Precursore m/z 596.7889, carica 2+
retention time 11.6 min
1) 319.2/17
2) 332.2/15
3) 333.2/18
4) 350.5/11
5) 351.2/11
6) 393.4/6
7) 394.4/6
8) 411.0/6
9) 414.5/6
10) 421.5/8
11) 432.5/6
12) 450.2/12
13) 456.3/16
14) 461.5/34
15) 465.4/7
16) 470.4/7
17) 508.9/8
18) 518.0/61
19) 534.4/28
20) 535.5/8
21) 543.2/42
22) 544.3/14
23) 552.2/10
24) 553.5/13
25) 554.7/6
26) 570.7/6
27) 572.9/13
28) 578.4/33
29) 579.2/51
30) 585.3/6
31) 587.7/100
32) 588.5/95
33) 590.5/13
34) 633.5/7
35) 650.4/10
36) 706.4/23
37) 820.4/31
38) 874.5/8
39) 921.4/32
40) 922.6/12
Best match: SALTNYSHSGR (very strong)
Error: -0.0 ppm
Share of listed intensity explained: 53%
Order taken from the database: S9-R11
Fragment ions: 319.2 = y3, 456.3 = y4, 543.2 = y5, 706.4 = y6, 820.4 = y7, 411.0 = y7²⁺, 921.4 = y8, 461.5 = y8²⁺, 518.0 = y9²⁺, 553.5 = y10²⁺, 650.4 = b6, 874.5 = b8, 508.9 = y9-H2O²⁺, 470.4 = b5-NH3, 633.5 = b6-NH3, 587.7 = prec-H2O²⁺, 544.3 = y5+i

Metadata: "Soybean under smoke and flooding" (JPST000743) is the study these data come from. The sample: organism: Glycine max. Proteins were cut into peptides with trypsin. Acquisition was done on LTQ Orbitrap. Fragment tolerance: 0.5 m/z.